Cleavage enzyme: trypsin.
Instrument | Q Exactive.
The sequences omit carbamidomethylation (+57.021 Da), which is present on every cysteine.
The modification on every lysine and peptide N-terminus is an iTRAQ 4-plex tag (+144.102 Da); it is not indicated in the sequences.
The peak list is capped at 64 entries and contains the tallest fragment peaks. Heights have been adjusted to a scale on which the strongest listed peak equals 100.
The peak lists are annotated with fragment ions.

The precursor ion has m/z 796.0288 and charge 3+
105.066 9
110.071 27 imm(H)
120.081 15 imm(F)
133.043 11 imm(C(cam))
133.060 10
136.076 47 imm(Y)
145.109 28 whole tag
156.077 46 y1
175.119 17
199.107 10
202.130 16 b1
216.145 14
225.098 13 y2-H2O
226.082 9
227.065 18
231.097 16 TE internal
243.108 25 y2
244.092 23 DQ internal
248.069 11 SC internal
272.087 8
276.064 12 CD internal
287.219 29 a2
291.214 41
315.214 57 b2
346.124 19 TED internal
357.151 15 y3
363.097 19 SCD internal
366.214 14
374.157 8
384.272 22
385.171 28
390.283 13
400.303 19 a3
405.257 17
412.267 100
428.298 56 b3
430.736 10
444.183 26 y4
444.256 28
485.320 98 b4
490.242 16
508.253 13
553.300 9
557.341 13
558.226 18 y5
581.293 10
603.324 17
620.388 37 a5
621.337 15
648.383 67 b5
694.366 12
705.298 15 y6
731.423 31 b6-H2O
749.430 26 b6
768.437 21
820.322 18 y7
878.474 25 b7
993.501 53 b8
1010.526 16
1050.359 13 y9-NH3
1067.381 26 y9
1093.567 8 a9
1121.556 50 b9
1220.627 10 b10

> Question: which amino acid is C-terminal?
Histidine, written H.

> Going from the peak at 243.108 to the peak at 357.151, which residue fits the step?
The gap is 114.043, which matches asparagine (N), residue mass 114.043.

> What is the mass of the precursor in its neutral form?
2385.065 Da, calculated as (m/z − 1.00728) × 3.

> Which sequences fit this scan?
GILGYTEDQVVSCDFNSNSH
Posterior probability: 0.99

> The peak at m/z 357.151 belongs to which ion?
For m/z 357.151, the assignment is y3: the last 3 residues (NSH), charge 1+.